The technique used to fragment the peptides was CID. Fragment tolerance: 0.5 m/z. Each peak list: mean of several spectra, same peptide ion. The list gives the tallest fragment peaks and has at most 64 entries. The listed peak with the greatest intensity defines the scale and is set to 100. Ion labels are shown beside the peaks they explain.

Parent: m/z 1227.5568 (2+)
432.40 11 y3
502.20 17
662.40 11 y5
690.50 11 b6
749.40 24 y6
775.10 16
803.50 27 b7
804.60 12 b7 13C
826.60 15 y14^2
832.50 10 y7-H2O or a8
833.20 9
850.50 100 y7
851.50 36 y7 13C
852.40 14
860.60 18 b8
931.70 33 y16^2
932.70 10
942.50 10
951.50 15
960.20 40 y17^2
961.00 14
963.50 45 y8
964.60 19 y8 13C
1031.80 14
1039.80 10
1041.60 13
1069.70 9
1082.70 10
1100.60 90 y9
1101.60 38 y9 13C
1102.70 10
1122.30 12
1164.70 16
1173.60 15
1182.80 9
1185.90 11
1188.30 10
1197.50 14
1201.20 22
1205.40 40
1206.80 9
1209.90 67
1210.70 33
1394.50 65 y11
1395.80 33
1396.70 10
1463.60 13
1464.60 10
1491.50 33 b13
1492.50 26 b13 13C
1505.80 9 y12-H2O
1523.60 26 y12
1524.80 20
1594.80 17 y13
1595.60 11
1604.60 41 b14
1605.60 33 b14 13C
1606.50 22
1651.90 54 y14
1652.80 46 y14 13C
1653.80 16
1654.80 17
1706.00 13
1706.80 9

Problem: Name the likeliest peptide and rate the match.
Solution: Q(-17.03)TYC(+57.02)GPIGAEYMHITSTEEKR
Match confidence: 0.99

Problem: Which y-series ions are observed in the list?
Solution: y3, y5, y6, y7, y8, y9, y11, y12, y13, y14, y16 and y17.